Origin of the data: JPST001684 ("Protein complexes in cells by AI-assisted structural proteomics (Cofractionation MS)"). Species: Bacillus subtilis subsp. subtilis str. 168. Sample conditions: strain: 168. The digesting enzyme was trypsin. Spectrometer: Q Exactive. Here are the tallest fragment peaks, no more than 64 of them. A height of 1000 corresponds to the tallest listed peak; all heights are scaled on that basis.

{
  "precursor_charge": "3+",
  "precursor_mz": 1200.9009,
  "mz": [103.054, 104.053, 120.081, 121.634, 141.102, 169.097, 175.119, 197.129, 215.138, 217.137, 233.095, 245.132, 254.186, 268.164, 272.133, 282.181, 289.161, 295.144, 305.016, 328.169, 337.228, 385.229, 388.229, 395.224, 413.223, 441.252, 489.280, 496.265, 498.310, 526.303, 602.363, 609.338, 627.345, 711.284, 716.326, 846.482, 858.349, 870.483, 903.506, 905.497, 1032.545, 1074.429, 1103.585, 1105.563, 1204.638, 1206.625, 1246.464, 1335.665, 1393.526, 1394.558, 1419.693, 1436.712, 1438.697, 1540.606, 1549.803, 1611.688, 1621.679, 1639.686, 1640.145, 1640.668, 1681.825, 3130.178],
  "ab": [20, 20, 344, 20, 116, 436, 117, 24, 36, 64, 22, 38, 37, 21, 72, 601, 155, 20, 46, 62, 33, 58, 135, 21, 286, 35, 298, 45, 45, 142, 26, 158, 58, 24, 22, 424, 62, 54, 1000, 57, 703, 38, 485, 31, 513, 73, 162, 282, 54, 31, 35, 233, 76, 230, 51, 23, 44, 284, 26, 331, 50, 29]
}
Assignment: GSQWDHFSEGDFFVPALMLTMTAEGPFLTVNR - high, 99%
PTMs: none
Calculated mass: 3599.6854 Da
Precursor error: -1.2 ppm
Bonds covered: 20 of 31
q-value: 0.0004
Protein: Isochorismate synthase MenF (menF, P23973)
Protein positions: 131-162
Precursor neutral mass: 3599.681 Da
Order not shown by the fragments: G1-H6, S8-E9, G10-D11, P15-M18, P26-F27
Peak annotations:
175.119: y1
289.161: y2
388.229: y3
489.280: y4
602.363: y5
846.482: y7
903.506: y8
1032.545: y9
1103.585: y10
1204.638: y11
1335.665: y12
1436.712: y13
1549.803: y14
711.284: b6
858.349: b7
1074.429: b9
1246.464: b11
1393.526: b12
1540.606: b13
1639.686: b14
272.133: y2-17
1419.693: y13-17
1621.679: b14-18
1611.688: a14
141.102: int. PA-28
169.097: int. PA
197.129: int. VP
215.138: int. LT
217.137: int. LM-28
233.095: int. TM
245.132: int. LM
268.164: int. VPA
282.181: int. PAL
295.144: int. FF
413.223: int. PALM
526.303: int. PALML
104.053: immonium M
120.081: immonium F